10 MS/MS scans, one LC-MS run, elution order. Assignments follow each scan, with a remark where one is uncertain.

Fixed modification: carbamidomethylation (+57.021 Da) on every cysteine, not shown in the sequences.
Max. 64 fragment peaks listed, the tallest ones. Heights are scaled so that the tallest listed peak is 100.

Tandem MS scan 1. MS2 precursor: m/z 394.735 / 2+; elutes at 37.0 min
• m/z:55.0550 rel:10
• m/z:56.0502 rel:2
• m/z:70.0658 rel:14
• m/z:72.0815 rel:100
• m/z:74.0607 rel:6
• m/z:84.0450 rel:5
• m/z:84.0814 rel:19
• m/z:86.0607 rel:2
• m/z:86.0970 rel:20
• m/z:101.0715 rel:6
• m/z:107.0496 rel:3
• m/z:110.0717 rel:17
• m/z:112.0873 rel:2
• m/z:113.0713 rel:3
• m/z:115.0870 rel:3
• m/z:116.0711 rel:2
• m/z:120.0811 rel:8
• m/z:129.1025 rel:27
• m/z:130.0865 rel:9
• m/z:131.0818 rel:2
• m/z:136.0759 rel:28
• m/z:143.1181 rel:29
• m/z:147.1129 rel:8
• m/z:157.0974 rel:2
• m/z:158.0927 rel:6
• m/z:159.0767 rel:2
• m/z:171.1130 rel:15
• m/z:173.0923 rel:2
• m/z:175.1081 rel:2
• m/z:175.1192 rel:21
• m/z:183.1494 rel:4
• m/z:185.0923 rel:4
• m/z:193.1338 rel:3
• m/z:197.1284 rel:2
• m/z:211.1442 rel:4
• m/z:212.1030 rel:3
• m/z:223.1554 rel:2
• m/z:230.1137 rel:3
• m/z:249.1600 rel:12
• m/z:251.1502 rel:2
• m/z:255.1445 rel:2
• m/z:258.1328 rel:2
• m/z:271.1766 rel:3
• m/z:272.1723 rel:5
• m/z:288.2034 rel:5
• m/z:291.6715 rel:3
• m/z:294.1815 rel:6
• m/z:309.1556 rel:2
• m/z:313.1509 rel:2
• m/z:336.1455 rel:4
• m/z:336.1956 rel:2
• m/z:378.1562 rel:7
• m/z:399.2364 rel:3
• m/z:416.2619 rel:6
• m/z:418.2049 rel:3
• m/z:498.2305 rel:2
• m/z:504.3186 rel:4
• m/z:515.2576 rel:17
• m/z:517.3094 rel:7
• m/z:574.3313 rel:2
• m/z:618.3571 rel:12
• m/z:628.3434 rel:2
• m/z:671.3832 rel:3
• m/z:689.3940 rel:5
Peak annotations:
175.12	y1 +R
288.20	y2 +L
416.26	y3 +Q
517.31	y4 +T
618.36	y5 +T
689.39	y6 +A
171.11	b2 +VA
158.09	y1-NH3
271.18	y2-NH3
399.24	y3-NH3
671.38	y6-H2O
336.20	y6-H2O^2
143.12	a2
173.09	int AT
212.10	int TQ-H2O
230.11	int TQ
72.08	Imm-V
74.06	Imm-T
84.05	Imm-Q-NH3
86.10	Imm-L/I
101.07	Imm-Q
112.09	Imm-R-NH3
Likeliest peptide: VATTQLR, 0.99
Cleavages seen: 6 of 6 | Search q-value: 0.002 | From protein: Putative universal stress protein SAV1710 (SAV1710, Q99TF3)

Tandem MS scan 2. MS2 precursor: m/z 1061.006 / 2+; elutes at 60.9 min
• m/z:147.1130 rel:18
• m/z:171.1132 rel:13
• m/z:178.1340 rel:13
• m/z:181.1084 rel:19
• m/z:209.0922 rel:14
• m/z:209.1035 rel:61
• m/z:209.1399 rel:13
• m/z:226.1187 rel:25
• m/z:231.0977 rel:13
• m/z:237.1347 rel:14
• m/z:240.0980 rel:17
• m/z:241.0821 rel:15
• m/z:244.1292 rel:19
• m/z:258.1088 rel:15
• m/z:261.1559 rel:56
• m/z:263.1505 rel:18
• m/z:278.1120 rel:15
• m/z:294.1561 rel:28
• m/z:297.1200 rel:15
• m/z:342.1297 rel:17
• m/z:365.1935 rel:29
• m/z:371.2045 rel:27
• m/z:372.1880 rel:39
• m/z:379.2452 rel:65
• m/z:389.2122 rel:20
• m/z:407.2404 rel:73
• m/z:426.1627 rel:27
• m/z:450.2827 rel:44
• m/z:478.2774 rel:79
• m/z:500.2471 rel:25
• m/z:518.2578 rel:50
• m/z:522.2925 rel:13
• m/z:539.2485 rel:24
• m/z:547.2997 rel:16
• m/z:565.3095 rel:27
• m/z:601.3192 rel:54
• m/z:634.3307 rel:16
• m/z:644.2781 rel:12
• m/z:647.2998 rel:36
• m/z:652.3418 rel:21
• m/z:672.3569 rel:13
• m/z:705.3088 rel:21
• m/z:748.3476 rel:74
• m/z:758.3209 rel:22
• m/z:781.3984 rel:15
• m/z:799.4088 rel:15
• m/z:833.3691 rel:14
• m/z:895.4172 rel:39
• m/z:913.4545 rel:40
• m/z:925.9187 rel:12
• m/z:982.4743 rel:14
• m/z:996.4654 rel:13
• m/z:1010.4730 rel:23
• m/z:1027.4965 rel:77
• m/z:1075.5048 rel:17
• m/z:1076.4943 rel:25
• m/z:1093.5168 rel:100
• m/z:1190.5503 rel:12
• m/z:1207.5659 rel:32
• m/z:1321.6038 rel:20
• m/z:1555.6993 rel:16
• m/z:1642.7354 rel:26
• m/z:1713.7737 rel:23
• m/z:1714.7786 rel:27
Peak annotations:
147.11	y1 +K
261.16	y2 +N
389.21	y3 +Q
518.26	y4 +E
647.30	y5 +E
748.35	y6 +T
895.42	y7 +F
996.47	y8 +T
1093.52	y9 +P
1207.57	y10 +N
1321.60	y11 +N
1555.70	y13 +SF
1642.74	y14 +S
1713.77	y15 +A
925.92	y16^2 +H
171.11	b2 +IG
407.24	b4 +VH
478.28	b5 +A
565.31	b6 +S
652.34	b7 +S
799.41	b8 +F
913.45	b9 +N
1027.50	b10 +N
244.13	y2-NH3
371.20	y3-H2O
372.19	y3-NH3
500.25	y4-H2O
1075.50	y9-H2O
1076.49	y9-NH3
547.30	b6-H2O
634.33	b7-H2O
781.40	b8-H2O
1010.47	b10-NH3
1714.78	b16-NH3
379.25	a4
450.28	a5
181.11	int HA-CO
209.10	int HA
209.14	int VH-CO
231.10	int TE
237.13	int VH
240.10	int EQ-H2O
258.11	int EQ
294.16	int GVH
365.19	int GVHA
705.31	int PTFTEE
Likeliest peptide: IGVHASSFNNPTFTEEQNK picked at isotope +1, 0.99
Cleavages seen: 17 of 18 | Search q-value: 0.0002

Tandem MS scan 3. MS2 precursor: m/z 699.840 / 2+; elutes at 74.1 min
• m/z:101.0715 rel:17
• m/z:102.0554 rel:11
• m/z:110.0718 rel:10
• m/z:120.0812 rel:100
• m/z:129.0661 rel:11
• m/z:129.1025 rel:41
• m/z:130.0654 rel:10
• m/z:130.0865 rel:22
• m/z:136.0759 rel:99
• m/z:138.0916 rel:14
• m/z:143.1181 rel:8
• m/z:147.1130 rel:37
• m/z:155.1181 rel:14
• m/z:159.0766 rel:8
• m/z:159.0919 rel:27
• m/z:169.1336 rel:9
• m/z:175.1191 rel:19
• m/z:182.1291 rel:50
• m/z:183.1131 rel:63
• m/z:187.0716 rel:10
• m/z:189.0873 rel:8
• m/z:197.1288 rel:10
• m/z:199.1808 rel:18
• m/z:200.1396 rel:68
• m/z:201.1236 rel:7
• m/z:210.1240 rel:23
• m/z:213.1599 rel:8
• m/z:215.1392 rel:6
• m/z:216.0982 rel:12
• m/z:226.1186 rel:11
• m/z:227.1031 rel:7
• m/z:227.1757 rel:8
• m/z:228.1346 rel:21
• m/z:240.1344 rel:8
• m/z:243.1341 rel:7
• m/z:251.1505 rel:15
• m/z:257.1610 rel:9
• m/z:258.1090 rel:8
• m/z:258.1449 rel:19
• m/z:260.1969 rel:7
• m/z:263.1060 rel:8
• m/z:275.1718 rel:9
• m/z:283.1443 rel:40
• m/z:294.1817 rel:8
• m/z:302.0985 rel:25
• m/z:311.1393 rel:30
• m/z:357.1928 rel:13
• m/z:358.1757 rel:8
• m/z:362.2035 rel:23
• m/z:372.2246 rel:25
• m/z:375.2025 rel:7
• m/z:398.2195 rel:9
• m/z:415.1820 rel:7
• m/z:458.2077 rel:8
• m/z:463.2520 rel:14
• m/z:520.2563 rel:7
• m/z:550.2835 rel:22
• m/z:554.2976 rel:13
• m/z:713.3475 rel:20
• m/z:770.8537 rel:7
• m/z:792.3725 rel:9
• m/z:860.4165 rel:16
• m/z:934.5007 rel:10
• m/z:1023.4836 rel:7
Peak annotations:
147.11	y1 +K
275.17	y2 +Q
362.20	y3 +S
463.25	y4 +T
550.28	y5 +S
713.35	y6 +Y
860.42	y7 +F
1023.48	y8 +Y
228.13	b2 +QV
375.20	b3 +F
129.10	y1-H2O
130.09	y1-NH3
257.16	y2-H2O
258.14	y2-NH3
210.12	b2-H2O
357.19	b3-H2O
358.18	b3-NH3
520.26	b4-H2O
101.07	a1
200.14	a2
189.09	int ST
216.10	int SQ
283.14	int FY-CO
311.14	int FY
458.21	int FYF
120.08	Imm-F
136.08	Imm-Y
Likeliest peptide: QVFYFYSTSQK picked at isotope +1, 0.99
Cleavages seen: 9 of 10 | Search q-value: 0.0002 | From protein: HTH-type transcriptional regulator SarV (sarV, Q99S05)

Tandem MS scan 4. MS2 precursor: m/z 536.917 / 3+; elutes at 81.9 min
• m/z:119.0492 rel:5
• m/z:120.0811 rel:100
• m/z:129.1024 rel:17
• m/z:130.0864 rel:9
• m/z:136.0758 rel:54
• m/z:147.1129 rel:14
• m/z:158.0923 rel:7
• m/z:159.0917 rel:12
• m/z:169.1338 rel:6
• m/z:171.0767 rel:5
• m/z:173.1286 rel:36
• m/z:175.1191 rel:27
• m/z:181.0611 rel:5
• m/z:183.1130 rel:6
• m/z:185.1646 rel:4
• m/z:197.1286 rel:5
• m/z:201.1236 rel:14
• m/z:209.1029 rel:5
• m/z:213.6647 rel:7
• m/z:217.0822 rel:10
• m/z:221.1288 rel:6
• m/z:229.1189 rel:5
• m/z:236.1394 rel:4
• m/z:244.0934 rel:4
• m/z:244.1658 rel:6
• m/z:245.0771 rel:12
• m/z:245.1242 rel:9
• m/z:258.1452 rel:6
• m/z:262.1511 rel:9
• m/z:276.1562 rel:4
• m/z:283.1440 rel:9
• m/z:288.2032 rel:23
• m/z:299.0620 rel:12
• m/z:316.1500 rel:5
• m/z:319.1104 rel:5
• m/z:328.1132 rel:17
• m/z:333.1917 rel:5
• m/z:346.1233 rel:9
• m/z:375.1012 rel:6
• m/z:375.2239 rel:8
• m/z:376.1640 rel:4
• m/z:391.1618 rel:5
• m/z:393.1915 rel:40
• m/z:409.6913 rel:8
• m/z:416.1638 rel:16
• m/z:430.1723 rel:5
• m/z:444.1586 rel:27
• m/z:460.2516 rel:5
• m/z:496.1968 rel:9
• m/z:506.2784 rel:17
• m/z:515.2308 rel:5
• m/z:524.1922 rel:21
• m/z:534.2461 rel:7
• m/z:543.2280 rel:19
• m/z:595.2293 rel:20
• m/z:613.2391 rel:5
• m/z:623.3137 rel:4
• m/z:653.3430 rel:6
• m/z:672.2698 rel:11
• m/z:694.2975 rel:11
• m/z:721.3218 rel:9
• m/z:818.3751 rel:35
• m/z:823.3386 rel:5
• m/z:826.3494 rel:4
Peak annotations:
175.12	y1 +R
262.15	y2 +S
393.19	y3 +M
506.28	y4 +I
653.34	y5 +F
217.08	b2 +ES
613.24	b6
158.09	y1-NH3
245.12	y2-NH3
376.16	y3-NH3
524.19	b5-H2O
595.23	b6-H2O
694.30	b7-H2O
823.34	b8-H2O
391.16	int ENF
120.08	Imm-F
Likeliest peptide: ESGMHAVENFIMSR picked at isotope +1, 0.99
Cleavages seen: 7 of 13 | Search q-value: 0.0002

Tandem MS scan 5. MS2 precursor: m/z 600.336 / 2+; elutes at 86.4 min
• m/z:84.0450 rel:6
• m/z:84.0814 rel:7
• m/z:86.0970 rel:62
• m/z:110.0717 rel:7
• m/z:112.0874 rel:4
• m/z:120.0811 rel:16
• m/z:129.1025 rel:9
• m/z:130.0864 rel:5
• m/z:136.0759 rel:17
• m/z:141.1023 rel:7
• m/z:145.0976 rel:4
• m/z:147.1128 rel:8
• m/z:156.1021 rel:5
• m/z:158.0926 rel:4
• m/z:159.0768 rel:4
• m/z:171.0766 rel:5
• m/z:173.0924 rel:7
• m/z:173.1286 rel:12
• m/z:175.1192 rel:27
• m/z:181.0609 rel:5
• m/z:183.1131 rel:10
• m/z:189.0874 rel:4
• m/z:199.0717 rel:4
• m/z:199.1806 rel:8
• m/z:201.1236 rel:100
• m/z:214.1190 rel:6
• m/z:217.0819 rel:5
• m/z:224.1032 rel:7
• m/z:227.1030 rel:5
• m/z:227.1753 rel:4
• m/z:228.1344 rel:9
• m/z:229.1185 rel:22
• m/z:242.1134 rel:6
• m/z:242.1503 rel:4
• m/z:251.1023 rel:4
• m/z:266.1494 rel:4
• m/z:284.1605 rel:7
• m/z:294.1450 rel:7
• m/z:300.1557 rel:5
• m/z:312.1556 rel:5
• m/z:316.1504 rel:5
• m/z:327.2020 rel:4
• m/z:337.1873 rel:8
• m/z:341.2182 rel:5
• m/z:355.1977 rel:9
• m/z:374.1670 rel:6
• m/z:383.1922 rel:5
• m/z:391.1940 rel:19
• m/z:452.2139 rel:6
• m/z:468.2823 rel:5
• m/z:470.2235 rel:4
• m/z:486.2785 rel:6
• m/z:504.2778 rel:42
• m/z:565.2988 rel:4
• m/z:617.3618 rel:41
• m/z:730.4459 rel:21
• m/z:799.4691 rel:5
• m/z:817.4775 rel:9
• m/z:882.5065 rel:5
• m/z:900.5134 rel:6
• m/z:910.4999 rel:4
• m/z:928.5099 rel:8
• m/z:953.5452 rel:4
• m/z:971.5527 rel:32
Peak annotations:
175.12	y1 +R
391.19	y3 +SE
504.28	y4 +I
617.36	y5 +I
730.45	y6 +L
817.48	y7 +S
900.51	y8 +T(-h2o)
971.55	y9 +A
486.28	y9^2
229.12	b2 +DL
300.16	b3 +A
383.19	b4 +T(-h2o)
470.22	b5 +S
158.09	y1-NH3
374.17	y3-NH3
799.47	y7-H2O
882.51	y8-H2O
953.55	y9-H2O
452.21	b5-H2O
565.30	b6-H2O
201.12	a2
355.20	a4
171.08	int T(-h2o)S
189.09	int SE-CO
199.07	int SE-H2O
199.18	int LI-CO
217.08	int SE
224.10	int AT(-h2o)S-H2O
227.18	int LI
242.11	int AT(-h2o)S
266.15	int T(-h2o)SL-H2O
284.16	int T(-h2o)SL
84.05	Imm-E-H2O
86.10	Imm-L/I
112.09	Imm-R-NH3
Likeliest peptide: DLAT(-h2o)SLIISER, 0.80 / DLATS(-h2o)LIISER, 0.10
From protein: Large ribosomal subunit protein bL17 (rplQ, Q99S46)

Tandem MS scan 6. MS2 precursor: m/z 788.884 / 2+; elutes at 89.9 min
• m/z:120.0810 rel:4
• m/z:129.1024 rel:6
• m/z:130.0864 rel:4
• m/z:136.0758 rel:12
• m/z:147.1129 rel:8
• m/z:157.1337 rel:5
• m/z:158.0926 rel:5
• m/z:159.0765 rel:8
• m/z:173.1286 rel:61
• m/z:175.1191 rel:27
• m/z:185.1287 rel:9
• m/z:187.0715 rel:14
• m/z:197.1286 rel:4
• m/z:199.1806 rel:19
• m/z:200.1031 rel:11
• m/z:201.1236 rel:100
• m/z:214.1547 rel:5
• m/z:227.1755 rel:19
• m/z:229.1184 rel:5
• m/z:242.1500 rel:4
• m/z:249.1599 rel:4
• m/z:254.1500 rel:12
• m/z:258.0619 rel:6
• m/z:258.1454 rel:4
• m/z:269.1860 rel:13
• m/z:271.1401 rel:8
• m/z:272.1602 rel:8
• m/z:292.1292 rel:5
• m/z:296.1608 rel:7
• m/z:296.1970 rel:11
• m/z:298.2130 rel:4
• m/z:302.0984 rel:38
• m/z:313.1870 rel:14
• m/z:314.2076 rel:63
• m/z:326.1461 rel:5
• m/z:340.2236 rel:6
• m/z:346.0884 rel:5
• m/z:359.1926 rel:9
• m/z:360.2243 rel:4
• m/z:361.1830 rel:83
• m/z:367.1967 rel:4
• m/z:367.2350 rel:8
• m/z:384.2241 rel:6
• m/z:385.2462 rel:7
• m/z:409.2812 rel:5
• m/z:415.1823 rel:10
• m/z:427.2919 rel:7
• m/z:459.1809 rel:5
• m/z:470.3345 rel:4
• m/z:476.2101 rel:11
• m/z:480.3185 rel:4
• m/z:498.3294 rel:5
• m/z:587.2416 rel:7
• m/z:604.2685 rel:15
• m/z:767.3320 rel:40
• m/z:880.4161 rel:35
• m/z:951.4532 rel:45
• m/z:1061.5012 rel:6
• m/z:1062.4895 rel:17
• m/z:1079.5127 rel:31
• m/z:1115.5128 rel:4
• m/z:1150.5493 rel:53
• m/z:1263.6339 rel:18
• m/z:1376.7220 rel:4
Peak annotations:
147.11	y1 +K
360.22	y3 +NV
187.07	b2 +DA
302.10	b3 +D
415.18	b4 +L
129.10	y1-H2O
130.09	y1-NH3
159.08	a2
Likeliest peptide: DADLVILDDDMNVK picked at isotope +1, 0.30

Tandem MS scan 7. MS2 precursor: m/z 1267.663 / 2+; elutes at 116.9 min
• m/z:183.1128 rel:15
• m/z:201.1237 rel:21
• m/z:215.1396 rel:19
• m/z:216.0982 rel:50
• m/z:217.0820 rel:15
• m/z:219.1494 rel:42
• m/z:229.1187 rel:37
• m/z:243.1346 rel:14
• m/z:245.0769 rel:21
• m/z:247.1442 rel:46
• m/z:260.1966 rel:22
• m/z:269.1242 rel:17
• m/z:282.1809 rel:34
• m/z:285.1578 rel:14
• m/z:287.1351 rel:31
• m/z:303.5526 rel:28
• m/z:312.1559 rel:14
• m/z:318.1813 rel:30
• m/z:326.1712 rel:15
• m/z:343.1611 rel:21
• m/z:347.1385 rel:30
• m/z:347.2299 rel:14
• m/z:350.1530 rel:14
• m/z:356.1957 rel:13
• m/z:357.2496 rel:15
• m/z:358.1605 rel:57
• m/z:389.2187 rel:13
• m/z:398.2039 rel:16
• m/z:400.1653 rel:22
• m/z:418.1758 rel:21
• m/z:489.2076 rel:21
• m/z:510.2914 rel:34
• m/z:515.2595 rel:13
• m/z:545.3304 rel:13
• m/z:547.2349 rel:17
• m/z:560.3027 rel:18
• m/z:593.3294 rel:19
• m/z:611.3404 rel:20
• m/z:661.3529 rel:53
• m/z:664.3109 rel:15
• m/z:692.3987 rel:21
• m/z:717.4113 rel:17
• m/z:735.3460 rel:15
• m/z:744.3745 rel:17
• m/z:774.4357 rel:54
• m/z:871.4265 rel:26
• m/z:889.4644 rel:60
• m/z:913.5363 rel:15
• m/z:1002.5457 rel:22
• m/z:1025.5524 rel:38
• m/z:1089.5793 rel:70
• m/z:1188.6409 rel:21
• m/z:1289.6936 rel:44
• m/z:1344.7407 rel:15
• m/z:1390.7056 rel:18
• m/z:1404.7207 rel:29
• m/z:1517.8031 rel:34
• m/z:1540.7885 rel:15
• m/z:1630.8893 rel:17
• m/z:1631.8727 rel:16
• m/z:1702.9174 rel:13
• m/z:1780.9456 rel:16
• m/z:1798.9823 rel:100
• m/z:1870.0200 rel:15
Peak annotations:
260.20	y2 +IK
560.30	y5 +QGD
661.35	y6 +T
774.44	y7 +I
889.46	y8 +D
1002.55	y9 +L
1089.58	y10 +S
1188.64	y11 +V
1289.69	y12 +T
1404.72	y13 +D
1517.80	y14 +L
1630.89	y15 +I
1798.98	y17 +PA
1870.02	y18 +A
247.14	b2 +FV
318.18	b3 +A
664.31	b6 +SQM
735.35	b7 +A
515.26	b5-H2O
219.15	a2
183.11	int TV-H2O
201.12	int TV
215.14	int IT
216.10	int SQ
217.08	int DT
229.12	int LD
269.12	int ASQ-H2O
282.18	int PAI
287.14	int ASQ
347.14	int SQM
418.18	int ASQM
510.29	int PAILD
611.34	int PAILDT
Likeliest peptide: FVASQMAPAILDTVSLDITQGDIK picked at isotope +1, 0.99
Cleavages seen: 16 of 23 | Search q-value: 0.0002

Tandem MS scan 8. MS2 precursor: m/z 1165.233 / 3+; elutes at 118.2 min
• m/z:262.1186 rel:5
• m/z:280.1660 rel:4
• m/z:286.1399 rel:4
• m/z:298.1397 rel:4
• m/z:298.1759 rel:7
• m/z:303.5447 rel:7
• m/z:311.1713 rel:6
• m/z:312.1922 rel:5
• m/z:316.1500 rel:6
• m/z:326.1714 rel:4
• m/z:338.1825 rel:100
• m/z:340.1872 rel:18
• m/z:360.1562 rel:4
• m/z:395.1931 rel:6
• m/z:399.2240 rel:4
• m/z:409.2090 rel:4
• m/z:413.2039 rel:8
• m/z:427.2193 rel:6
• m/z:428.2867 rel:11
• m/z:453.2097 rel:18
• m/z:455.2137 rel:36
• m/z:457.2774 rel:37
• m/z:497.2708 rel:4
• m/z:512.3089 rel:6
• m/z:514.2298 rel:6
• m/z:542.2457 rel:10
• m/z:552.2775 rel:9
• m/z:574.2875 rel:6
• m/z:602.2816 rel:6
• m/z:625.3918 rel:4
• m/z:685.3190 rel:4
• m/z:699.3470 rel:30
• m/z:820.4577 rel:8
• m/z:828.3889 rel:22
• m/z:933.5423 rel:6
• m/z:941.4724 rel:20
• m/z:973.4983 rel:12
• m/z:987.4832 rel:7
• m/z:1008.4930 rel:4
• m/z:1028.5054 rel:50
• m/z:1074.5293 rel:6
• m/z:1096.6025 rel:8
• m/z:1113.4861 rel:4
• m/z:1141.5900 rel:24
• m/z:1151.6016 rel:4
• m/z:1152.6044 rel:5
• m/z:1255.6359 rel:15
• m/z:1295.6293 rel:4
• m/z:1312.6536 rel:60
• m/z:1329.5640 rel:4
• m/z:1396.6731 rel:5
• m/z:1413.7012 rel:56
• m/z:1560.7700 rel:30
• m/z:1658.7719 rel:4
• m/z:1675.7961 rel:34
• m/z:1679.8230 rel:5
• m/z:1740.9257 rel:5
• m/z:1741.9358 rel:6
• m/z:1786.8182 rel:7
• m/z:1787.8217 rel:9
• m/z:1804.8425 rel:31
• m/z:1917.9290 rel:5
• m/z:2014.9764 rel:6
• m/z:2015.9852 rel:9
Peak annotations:
457.28	y4
820.46	y7 +SYI
933.54	y8 +I
1096.60	y9 +Y
1740.93	y15
262.12	b2 +FN
1741.94	y15 iso1
Likeliest peptide: FNCPEFTSLCPITGQPDFATIYISYIPNVK picked at isotope +1, 0.60 / IGDIVYPTAPFNGWYMATEIGVRNFIDDYR, 0.15

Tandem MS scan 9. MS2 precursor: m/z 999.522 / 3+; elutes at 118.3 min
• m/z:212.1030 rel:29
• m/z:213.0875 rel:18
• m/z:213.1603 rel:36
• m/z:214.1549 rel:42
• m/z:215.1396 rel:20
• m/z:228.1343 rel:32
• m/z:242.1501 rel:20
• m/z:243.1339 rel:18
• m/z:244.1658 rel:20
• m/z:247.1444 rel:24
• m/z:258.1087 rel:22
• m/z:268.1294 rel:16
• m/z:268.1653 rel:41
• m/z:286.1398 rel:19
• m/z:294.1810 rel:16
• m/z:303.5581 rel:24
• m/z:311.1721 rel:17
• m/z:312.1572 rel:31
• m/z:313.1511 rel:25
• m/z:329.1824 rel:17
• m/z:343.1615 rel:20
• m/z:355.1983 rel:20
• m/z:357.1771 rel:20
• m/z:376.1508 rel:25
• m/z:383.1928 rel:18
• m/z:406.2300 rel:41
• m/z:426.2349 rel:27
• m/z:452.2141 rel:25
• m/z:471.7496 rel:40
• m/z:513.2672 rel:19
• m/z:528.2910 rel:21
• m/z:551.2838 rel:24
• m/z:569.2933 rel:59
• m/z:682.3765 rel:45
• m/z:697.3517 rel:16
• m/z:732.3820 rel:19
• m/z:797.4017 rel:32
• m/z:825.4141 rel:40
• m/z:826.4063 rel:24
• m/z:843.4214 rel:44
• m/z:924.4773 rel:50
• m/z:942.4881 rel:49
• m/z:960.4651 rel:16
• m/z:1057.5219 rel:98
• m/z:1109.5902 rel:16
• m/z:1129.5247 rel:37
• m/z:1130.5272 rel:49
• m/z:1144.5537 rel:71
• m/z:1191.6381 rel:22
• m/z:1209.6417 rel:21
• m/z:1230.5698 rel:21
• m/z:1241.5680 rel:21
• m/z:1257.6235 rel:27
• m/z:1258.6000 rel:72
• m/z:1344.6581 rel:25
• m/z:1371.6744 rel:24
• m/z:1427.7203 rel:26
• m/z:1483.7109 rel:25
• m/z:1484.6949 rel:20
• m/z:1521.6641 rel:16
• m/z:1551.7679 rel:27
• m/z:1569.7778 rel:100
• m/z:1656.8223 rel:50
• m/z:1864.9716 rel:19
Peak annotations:
406.23	y4
569.29	y5 +Y
682.38	y6 +L
797.40	y7 +D
960.47	y8 +Y
1057.52	y9 +P
1144.55	y10 +S
1258.60	y11 +N
1371.67	y12 +L
1569.78	y14 +PT
1656.82	y15 +S
242.15	b2 +QL
329.18	b3 +S
843.42	b8
942.49	b9 +V
551.28	y5-H2O
1241.57	y11-NH3
1551.77	y14-H2O
311.17	b3-H2O
312.16	b3-NH3
383.19	b4-NH3
697.35	b7-H2O
825.41	b8-H2O
924.48	b9-H2O
1109.59	b11-NH3
1209.64	b12-H2O
214.15	a2
213.16	int VL
215.14	int TL
228.13	int QV
258.11	int EQ
268.13	int SPT-H2O
286.14	int SPT
357.18	int VEQ
376.15	int PYD
426.23	int PTLN
513.27	int PTLNS
Likeliest peptide: QLSASVEQVLATLSPTLNSPYDLYGTTK, 0.99
Cleavages seen: 15 of 27 | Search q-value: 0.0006

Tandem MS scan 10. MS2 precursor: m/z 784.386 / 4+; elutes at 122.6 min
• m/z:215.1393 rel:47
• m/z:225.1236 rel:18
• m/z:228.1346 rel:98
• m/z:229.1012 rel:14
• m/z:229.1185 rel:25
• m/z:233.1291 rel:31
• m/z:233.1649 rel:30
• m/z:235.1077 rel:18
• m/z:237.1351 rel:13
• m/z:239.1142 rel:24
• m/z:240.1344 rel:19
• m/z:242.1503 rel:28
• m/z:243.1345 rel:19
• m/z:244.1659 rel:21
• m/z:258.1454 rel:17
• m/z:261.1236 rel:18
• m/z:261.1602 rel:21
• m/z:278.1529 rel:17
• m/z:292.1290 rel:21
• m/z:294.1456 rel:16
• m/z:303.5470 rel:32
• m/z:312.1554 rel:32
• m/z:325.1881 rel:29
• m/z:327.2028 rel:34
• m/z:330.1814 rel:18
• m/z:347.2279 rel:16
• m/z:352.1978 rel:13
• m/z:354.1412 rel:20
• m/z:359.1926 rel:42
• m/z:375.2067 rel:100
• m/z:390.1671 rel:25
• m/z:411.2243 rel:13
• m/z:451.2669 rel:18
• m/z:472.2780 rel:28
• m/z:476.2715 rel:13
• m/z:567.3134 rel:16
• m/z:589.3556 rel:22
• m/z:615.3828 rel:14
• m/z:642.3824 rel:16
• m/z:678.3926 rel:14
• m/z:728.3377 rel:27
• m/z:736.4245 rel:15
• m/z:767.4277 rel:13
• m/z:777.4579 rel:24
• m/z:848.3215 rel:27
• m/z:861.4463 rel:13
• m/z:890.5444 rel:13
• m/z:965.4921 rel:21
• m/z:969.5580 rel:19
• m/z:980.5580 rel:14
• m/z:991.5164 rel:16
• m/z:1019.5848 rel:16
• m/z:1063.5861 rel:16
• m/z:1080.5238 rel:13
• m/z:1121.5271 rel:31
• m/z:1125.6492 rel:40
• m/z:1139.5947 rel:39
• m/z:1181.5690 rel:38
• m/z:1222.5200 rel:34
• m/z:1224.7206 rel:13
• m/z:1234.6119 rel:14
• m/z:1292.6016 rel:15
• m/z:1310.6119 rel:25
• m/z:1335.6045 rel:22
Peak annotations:
278.15	y2 +MK
375.21	y3 +P
728.34	y6 +HTD
1222.52	y10
1335.60	y11 +I
228.13	b2 +LN
327.20	b3 +V
678.39	b6 +LTH
777.46	b7 +V
890.54	b8 +L
1019.58	b9 +E
261.12	y2-NH3
991.52	b17-NH3^2
352.20	int LTH
354.14	int HTD
390.17	int PYE
451.27	int VLTH
Likeliest peptide: LNVLTHVLEKPYEMMISEFMHTDPMK picked at isotope +1, 0.90
Cleavages seen: 11 of 25 | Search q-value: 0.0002

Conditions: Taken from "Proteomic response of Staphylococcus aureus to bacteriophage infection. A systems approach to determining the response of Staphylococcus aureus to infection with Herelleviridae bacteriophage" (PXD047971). The biological material was derived from Staphylococcus aureus. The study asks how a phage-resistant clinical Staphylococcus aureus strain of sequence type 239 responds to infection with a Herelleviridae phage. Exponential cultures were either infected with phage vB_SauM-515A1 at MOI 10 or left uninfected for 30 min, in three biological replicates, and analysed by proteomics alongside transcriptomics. Recorded for this sample: strain: SA191REV (sequence type 239); material: cells; medium: LB. Digestion enzyme: trypsin. The measurements were made on Q Exactive HF.